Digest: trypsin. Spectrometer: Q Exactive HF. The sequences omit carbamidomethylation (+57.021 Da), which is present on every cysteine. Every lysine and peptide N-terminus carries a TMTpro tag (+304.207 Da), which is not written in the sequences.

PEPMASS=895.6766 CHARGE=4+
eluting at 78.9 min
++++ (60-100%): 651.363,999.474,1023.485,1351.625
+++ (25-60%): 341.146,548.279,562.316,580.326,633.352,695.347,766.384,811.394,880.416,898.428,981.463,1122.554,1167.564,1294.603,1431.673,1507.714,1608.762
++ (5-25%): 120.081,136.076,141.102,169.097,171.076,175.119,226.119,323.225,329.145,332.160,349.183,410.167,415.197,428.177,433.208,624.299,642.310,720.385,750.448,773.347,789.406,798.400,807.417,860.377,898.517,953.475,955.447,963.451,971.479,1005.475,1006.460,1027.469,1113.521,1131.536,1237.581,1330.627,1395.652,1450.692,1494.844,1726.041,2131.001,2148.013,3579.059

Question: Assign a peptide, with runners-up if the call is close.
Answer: STSACSTPAYTPQDSLTGVGGDVQEAFAQSSR
Reliability: 0.99

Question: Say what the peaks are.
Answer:
y1 +R 175.119
y3 +SS 349.183
y5 +AQ 548.279
y6 +F 695.347
y7 +A 766.384
y9 +QE 1023.485
y10 +V 1122.554
y11 +D 1237.581
y12 +G 1294.603
y13 +G 1351.625
y14 +V 1450.692
y15 +G 1507.714
y16 +T 1608.762
b3 +STS 580.326
b4 +A 651.363
b5 +C 811.394
b6 +S 898.428
b7 +T 999.474
b9 +PA 1167.564
b10 +Y 1330.627
b11 +T 1431.673
y3-17 332.160
y9-18 1005.475
y9-17 1006.460
y21-18 2131.001
b3-18 562.316
b4-18 633.352
b6-18 880.416
b7-18 981.463
a7 971.479
internal-PA-28 141.102
internal-PA 169.097
internal-PQ 226.119
internal-QEA 329.145
internal-PQD 341.146
internal-PQDS 428.177
internal-TPAY 433.208
internal-PQDSLT 642.310
imm. F 120.081
imm. Y 136.076

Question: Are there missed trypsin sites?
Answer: Count: 0.